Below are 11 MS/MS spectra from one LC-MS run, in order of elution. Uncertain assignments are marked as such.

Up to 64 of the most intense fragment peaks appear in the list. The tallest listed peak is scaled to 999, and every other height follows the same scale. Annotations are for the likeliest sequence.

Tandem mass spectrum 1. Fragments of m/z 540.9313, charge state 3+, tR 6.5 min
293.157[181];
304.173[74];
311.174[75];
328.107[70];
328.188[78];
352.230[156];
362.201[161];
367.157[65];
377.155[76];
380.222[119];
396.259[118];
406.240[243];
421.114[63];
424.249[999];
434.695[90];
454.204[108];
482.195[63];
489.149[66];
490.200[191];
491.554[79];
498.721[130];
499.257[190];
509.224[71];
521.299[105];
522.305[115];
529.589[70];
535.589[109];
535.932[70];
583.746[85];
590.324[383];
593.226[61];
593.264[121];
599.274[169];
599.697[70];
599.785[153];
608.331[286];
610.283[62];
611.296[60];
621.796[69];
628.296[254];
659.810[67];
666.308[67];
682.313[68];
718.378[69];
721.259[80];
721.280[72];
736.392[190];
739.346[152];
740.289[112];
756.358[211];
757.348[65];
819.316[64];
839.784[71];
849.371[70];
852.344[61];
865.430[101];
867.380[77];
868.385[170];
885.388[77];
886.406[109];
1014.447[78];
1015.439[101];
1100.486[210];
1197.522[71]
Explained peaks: b4 (424.25), b6-18 (590.32), b6 (608.33), y5 (628.30), b4-18 (406.24), y6 (756.36), y9 (1100.49), y4 (499.26), b7 (736.39), b3-18 (293.16), y7-17 (868.39), y10(2+) (599.27), y3 (362.20), y8-17(2+) (498.72), a4 (396.26), b5 (521.30), b8 (865.43), y7-17(2+) (434.70), y7-18 (867.38), y7 (885.39), b3 (311.17), y10 (1197.52), b11-17(2+) (621.80), b7-18 (718.38), int QEHS (482.20), y5-18 (610.28)
Candidates, best first:
- QVT[Dehydrated]IPSQEQEHSQK (confidence 0.85)
Formula: C68H109N21O25
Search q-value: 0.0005
Neutral mass: 1619.772 Da

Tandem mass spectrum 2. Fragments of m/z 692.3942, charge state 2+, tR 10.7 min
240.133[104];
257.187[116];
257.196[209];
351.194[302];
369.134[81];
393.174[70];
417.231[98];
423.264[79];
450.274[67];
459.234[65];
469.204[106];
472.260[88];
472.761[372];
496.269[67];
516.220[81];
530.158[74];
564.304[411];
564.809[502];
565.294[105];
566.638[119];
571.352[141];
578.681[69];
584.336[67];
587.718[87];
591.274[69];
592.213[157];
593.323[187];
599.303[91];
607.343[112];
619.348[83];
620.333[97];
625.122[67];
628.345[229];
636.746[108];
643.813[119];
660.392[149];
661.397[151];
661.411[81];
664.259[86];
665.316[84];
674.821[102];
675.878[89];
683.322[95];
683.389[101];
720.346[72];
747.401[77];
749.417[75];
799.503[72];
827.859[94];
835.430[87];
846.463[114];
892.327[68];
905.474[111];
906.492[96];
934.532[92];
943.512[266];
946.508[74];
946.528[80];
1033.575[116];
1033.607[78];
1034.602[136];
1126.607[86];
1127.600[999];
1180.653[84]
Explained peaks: y11 (1127.60), y11(2+) iso1 (564.81), y11(2+) (564.30), y3 (351.19), y9 (943.51), y12(2+) (628.35), b2 (257.20), int PGEPLV (593.32), y6 (660.39), y8 (846.46), parent-18(2+) (683.39), b9 (934.53), y9(2+) (472.26), b11 (1180.65), b12(2+) (619.35), b4-18 (423.26), b10 (1033.61), y4 (450.27)
Candidates, best first:
- KKPSPGEPLVFGK (confidence 0.99)
Formula: C65H106N16O17
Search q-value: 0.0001
Neutral mass: 1382.774 Da

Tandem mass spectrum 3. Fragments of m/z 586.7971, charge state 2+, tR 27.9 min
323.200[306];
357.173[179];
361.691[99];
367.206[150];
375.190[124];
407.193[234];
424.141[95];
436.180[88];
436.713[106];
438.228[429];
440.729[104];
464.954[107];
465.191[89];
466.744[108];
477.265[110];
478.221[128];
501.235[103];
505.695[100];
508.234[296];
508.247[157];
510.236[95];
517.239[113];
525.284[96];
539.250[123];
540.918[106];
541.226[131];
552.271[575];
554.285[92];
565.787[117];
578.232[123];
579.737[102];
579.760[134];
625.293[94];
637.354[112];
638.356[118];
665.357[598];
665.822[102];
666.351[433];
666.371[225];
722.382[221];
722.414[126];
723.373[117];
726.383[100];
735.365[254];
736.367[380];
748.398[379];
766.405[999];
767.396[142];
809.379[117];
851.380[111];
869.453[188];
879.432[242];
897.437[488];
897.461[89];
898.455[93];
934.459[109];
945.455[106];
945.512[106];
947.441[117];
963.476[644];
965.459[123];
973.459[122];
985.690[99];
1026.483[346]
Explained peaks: b7 (766.41), b6 (665.36), b5 (552.27), b8 (897.44), b4 (438.23), b7-18 (748.40), b9 (1026.48), b3-18 (323.20), y6 (735.37), b8-18 (879.43), y3 (407.19), a8 (869.45), y4 (508.25), y8 (945.46)
Candidates, best first:
- QVLD[Dehydrated]NLTMEK (confidence 0.25)
Neutral mass: 1171.580 Da

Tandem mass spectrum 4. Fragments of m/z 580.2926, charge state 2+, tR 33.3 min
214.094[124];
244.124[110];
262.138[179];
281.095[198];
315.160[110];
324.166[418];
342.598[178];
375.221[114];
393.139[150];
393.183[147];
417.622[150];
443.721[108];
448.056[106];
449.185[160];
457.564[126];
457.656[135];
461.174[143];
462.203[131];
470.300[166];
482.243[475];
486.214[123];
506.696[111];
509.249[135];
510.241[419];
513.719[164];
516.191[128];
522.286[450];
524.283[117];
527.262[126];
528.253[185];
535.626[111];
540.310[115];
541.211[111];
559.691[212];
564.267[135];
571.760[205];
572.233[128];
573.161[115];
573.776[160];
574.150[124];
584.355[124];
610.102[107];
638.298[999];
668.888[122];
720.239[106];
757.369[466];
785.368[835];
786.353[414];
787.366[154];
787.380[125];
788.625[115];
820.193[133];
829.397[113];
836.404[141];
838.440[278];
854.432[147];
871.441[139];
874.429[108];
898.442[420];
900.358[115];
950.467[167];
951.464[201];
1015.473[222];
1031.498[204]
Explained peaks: -
Candidates, best first: not identified
Neutral mass: 1158.571 Da

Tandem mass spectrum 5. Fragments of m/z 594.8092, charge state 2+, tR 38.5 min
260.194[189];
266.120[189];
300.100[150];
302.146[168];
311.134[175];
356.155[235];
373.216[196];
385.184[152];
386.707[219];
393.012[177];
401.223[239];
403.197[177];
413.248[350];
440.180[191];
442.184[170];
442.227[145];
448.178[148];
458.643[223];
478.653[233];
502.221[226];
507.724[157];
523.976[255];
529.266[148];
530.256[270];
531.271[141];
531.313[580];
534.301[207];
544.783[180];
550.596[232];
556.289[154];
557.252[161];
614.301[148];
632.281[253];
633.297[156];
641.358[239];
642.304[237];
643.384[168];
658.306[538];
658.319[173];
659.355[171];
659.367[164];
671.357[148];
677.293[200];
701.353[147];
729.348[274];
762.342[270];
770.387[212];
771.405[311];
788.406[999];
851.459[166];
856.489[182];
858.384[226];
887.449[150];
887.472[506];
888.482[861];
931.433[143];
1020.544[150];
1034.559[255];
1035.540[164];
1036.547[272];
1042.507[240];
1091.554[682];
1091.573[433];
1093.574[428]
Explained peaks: y7 (788.41), y5 (531.31), y8 (887.47), y10 (1091.57), b7 (729.35), b5 (530.26), y9 (1034.56), b10 (1042.51), b4 (401.22), y6-18 (641.36), b8 (858.38), y7-18 (770.39), y2 (260.19), b6 (658.32), b3 (302.15), y6 (659.37), a7 (701.35)
Candidates, best first:
- PGFVEQAEALK (confidence 0.99)
Formula: C54H85N13O17
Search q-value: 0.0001
Neutral mass: 1187.604 Da

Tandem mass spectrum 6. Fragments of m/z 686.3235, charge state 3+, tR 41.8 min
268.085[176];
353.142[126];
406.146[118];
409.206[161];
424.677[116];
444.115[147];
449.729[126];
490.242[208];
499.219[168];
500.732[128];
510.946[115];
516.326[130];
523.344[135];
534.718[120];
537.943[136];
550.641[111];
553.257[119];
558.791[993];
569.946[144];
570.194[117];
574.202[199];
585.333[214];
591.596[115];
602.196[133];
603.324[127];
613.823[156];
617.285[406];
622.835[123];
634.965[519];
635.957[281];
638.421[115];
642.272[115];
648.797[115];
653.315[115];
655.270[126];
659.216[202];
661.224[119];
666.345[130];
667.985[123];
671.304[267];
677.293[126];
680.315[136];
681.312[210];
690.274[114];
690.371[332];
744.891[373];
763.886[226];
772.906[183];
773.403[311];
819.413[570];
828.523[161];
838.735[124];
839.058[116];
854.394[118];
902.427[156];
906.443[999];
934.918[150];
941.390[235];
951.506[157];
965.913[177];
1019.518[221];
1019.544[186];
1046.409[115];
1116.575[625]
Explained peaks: y8 (906.44), y10(2+) (558.79), y10 (1116.58), y7 (819.41), y17(3+) (634.97), y6 (690.37), y14(2+) iso1 (773.40), b9 (941.39), y14-18(2+) (763.89), y5-18 (585.33), y9 (1019.54), y14(2+) (772.91), parent-18(3+) (680.32), b4 (353.14), y11(2+) (622.84), b6 (570.19)
Candidates, best first:
- GPT[Dehydrated]DC[Carbamidomethyl]GWGKPISESLESVR (confidence 0.50)
- GPTD[Dehydrated]C[Carbamidomethyl]GWGKPISESLESVR (confidence 0.35)
Neutral mass: 2055.949 Da

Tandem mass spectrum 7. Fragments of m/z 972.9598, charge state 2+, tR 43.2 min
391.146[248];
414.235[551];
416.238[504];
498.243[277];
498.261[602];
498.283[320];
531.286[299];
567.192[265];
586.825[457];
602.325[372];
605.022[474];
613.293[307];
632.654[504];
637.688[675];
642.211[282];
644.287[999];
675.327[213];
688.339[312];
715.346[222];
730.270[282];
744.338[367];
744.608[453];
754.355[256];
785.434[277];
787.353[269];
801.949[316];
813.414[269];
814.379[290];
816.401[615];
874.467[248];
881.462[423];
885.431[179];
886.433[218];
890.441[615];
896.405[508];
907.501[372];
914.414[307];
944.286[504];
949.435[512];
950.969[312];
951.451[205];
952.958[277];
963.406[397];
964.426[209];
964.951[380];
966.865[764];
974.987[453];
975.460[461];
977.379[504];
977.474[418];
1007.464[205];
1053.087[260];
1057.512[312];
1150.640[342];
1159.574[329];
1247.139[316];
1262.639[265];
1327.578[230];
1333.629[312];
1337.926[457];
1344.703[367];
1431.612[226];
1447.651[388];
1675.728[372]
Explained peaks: b5 (644.29), y4 (498.26), b3 (414.24), b8-18 (896.41), b13 (1447.65), y10 (1159.57), y5 (613.29), b8 (914.41), y15-17(2+) (814.38), y7 (813.41), b13-18(2+) (715.35)
Candidates, best first:
- K[Carbamyl]EIDDAAQFAISDPEPR (confidence 0.35)
Neutral mass: 1943.905 Da

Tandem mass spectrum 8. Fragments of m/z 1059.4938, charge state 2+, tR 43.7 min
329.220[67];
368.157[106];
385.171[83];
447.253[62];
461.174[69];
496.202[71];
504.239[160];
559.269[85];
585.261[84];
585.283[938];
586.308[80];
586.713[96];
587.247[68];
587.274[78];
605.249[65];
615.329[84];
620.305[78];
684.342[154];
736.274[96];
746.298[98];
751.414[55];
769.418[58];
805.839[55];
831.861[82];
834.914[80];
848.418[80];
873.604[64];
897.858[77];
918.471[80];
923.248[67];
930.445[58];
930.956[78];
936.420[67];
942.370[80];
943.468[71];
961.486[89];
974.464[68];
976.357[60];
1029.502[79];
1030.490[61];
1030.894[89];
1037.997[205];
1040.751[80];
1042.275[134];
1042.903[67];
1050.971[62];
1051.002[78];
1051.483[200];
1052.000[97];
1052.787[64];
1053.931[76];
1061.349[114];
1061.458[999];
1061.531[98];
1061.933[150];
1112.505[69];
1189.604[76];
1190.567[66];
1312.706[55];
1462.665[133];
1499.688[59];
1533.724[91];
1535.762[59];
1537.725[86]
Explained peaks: -
Candidates, best first: unassigned
Neutral mass: 2116.973 Da

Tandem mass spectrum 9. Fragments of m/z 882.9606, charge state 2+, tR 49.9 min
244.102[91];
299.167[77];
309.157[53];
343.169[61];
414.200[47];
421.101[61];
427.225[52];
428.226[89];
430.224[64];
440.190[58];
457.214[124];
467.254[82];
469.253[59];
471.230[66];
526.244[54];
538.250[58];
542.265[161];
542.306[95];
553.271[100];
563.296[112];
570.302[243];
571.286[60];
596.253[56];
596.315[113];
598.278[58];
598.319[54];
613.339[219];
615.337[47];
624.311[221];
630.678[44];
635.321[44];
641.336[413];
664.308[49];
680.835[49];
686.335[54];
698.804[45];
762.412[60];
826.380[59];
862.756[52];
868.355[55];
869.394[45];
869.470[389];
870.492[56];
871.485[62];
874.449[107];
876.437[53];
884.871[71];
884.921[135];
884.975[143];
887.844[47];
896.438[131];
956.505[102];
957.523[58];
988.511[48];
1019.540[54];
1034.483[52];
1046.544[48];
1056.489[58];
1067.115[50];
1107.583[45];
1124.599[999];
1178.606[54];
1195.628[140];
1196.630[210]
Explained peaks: y11 (1124.60), b6 (641.34), y8 (869.47), b5 (570.30), b6-17 (624.31), a6 (613.34), y12 (1195.63), b9 (896.44), b4 (457.21), parent-17(2+) (874.45), y9 (956.51), b5-17 (553.27), a5 (542.31), b2 (244.10), int NLA (299.17), b3 (343.17), b4-17 (440.19), y12(2+) (598.32), b12 (1178.61), y11-17 (1107.58)
Candidates, best first:
- GWVNLAPASPGQLTTPR (confidence 0.90)
Formula: C79H125N23O23
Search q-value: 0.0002
Neutral mass: 1763.907 Da

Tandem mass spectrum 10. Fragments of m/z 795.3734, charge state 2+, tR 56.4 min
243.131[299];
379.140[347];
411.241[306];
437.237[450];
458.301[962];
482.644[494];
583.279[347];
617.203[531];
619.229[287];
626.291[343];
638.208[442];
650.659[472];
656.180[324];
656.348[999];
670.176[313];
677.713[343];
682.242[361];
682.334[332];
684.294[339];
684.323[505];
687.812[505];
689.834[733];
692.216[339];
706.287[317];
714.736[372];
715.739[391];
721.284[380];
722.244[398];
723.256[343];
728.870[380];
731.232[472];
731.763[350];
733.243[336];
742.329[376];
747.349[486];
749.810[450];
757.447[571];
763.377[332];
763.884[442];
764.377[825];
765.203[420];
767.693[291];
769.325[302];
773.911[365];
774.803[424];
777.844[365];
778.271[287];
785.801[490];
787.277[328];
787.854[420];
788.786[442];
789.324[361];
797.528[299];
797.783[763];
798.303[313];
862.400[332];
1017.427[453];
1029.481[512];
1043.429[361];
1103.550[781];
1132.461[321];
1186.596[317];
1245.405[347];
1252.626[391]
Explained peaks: y4 (458.30), y9 (1103.55), y11(2+) (689.83), y7 (757.45), b8 (1017.43), parent-64(2+) iso1 (763.88), parent-64(2+) (763.38), b9 (1132.46), y10-64 (1186.60)
Candidates, best first:
- PNQM[Oxidation]C[Carbamidomethyl]WALDGLLR (confidence 0.40)
Neutral mass: 1588.732 Da

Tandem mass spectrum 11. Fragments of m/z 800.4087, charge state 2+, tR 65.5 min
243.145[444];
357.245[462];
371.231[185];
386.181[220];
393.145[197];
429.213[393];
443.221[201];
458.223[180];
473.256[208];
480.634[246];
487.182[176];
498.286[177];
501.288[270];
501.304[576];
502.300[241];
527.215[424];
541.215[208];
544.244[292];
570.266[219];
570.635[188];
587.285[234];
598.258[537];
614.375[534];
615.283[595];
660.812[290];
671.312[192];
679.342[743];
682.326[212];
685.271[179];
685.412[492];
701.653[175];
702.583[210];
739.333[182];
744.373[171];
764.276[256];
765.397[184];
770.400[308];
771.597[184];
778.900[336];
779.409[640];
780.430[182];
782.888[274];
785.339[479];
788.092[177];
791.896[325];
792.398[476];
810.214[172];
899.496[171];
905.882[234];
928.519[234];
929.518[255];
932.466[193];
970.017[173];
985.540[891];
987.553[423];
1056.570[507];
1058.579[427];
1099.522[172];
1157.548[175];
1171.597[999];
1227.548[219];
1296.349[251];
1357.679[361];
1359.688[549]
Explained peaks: y11 (1171.60), y9 (985.54), y12(2+) (679.34), b5 (615.28), y5 (501.30), b5-17 (598.26), y6 (614.38), y10 (1056.57), y7 (685.41), parent-17(2+) iso1 (792.40), y3 (357.25), b2 (243.15), b4-17 (527.22), b3 (429.21), y12 (1357.68), parent-17(2+) (791.90), b4 (544.24), a5 (587.29), b10-17(2+) (570.27), b9 (1099.52)
Candidates, best first:
- AK[Carbamyl]WDAWNALGSLPK (confidence 0.85)
Formula: C74H110N20O20
Neutral mass: 1598.803 Da

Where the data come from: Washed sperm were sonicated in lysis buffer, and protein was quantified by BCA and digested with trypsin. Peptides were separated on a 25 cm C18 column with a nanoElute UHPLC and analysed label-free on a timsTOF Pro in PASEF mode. Conditions of this sample: organism: Macaca fascicularis; material: sperm. Digestion of the proteins employed trypsin. The data come from timsTOF Pro.